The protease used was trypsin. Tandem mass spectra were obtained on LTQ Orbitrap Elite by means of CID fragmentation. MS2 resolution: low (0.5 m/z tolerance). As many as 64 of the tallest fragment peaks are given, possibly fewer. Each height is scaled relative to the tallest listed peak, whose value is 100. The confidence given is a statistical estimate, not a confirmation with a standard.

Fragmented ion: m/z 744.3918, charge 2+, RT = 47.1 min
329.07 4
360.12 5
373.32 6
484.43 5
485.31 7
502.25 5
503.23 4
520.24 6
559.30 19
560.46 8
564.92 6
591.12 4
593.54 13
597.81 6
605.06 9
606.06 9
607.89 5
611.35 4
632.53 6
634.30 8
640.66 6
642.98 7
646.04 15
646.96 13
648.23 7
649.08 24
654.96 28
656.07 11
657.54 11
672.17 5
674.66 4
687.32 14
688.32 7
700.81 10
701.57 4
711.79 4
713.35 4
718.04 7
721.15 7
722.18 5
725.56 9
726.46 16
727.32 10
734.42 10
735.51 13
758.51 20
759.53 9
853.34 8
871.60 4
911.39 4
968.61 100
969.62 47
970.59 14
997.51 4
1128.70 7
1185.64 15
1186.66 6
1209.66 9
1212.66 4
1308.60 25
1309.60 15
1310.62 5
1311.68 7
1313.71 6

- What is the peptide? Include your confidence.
  SSQGC(+57.02)PIAKWVVR - 0.99

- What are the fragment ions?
  360.12,b4
373.32,y3
502.25,b5-H2O
520.24,b5
559.30,y4
560.46,y4 isotope
564.92,y9++
593.54,y10++
657.54,y11++ or b12++
687.32,y5
688.32,y5 isotope
700.81,y12++
713.35,b7-NH3
735.51,parent-H2O++
758.51,y6
759.53,y6 isotope
871.60,y7
911.39,b9-H2O
968.61,y8
969.62,y8 isotope
1128.70,y9
1185.64,y10

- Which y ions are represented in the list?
  y3, y4, y5, y6, y7, y8, y9, y10 and y12.

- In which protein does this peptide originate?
  Methylcytosine dioxygenase TET2 (TET2, Q6N021), residues 1189 to 1201.

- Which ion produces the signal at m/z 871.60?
  m/z 871.60: y7, the last 7 residues (IAKWVVR), charge 1+.